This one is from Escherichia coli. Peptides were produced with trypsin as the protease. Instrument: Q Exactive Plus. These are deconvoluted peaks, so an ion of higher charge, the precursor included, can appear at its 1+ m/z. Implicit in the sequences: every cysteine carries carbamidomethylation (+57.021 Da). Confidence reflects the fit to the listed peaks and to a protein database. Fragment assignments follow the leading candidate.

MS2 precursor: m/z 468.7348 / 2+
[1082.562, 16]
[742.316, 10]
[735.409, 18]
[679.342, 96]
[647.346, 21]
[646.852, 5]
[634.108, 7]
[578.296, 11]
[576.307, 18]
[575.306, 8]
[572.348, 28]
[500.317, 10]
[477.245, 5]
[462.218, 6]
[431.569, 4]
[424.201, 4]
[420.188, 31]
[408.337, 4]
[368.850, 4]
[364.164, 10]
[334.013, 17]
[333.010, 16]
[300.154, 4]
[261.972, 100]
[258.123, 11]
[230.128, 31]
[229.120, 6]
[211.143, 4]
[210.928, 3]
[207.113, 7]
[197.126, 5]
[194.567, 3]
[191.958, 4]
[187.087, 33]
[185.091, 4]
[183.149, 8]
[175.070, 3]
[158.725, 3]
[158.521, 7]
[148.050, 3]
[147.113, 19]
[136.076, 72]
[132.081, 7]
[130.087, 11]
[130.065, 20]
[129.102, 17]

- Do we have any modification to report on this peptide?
  No, there is none to report.

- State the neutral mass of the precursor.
  935.455 Da, found by subtracting 1.00728 from the m/z and multiplying the difference by 2.

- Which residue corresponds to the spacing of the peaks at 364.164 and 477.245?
  The residue mass of leucine or isoleucine (L/I) is 113.084, which matches the gap of 113.081.

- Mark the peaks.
  - y1-H2O, 129.102
- y1-NH3, 130.087
- y1, 147.113
- a2, 230.128
- b2, 258.123
- y3, 364.164
- y4, 477.245
- y5, 578.296
- y6, 679.342

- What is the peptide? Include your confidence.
  AWTTLGCK
Probability correct: 0.99